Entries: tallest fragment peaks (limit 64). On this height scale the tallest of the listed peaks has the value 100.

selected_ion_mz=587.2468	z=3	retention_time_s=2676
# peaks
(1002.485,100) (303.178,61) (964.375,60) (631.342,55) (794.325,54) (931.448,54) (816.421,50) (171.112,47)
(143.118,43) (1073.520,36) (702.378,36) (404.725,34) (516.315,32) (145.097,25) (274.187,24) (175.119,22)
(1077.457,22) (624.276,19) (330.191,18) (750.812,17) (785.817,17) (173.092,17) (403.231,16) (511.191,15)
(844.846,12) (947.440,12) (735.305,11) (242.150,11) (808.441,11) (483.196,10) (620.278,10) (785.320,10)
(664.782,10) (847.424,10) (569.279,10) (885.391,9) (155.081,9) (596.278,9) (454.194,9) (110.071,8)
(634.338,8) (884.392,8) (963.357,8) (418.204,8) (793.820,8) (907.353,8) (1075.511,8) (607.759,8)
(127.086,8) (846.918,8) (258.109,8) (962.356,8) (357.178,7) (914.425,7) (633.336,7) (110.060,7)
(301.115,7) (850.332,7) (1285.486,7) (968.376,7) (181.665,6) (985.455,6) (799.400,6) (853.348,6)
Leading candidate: ATSGDNHLGGDDW[Oxidation]DQR (high, 90%)
Bond coverage: 14 of 15
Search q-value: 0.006
From protein: Chaperone protein DnaK (dnaK, P9WMJ9)
Organism: Mycobacterium tuberculosis
Observed mass: 1758.719 Da
Stretches of unproven order: G4-D5
Explained peaks: 110.071: H immonium; 145.097: a2; 155.081: b2-H2O; 173.092: b2; 175.119: y1; 303.178: y2; 418.204: y3; 607.759: y10^2; 620.278: y4; 664.782: y11^2; 735.305: y5; 750.812: y13^2; 785.320: y14-H2O^2; 785.817: y14-NH3^2; 794.325: y14^2; 844.846: y15^2; 850.332: y6; 907.353: y7; 964.375: y8; 1077.457: y9

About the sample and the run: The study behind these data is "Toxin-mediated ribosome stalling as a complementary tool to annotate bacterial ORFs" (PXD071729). The sample analysed here came from Mycobacterium tuberculosis H37Rv. Protease for the digest: trypsin. Acquisition instrument: Orbitrap Eclipse.